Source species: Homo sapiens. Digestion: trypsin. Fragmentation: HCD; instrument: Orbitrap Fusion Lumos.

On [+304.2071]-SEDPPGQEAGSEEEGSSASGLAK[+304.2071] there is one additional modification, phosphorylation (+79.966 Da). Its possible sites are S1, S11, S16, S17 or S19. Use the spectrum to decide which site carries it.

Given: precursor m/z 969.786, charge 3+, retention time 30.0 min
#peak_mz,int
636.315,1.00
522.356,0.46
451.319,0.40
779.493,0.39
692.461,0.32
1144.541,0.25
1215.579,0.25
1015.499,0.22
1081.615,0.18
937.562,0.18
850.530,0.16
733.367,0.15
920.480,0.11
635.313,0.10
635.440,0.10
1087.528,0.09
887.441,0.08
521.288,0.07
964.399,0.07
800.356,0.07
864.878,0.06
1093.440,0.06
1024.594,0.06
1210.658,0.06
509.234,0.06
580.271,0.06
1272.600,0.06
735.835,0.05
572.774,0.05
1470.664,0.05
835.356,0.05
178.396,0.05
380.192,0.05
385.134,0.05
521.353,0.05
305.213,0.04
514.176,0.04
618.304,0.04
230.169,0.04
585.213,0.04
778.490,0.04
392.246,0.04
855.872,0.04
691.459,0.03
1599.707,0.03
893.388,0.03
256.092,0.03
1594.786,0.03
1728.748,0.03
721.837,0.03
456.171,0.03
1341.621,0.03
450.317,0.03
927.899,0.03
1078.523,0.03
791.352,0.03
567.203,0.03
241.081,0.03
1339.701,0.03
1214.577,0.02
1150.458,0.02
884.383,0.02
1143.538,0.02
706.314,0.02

Compatible with y8 at 1024.594, y9 at 1081.615 and y10 at 1210.658: S11. Not compatible: S16. Agreement with y7 at 937.562, y8 at 1024.594 and y9 at 1081.615 is found for S11 but not for S17. Placement on S11 fits y5 at 779.493, y7 at 937.562 and y9 at 1081.615; placement on S19 does not. S11 bears the modification, and the peptide is [+304.2071]-SEDPPGQEAGS[+79.9663]EEEGSSASGLAK[+304.2071].

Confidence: very strong
Annotation: 305.213 is intact tag, 380.192 is internal PPGQ, 392.246 is b1, 451.319 is y1, 509.234 is internal PPGQE, 521.288 is b2, 522.356 is y2, 580.271 is internal PPGQEA, 618.304 is b3-H2O, 635.440 is y3, 636.315 is b3, 692.461 is y4, 733.367 is b4, 779.493 is y5, 850.530 is y6, 887.441 is b6, 937.562 is y7, 1015.499 is b7, 1024.594 is y8, 1081.615 is y9, 1087.528 is y20-H3PO4++, 1144.541 is b8, 1210.658 is y10, 1215.579 is b9, 1272.600 is b10, 1339.701 is y11, 1341.621 is b11-H3PO4, 1470.664 is b12-H3PO4, 1594.786 is y14-H3PO4, 1599.707 is b13-H3PO4, 1728.748 is b14-H3PO4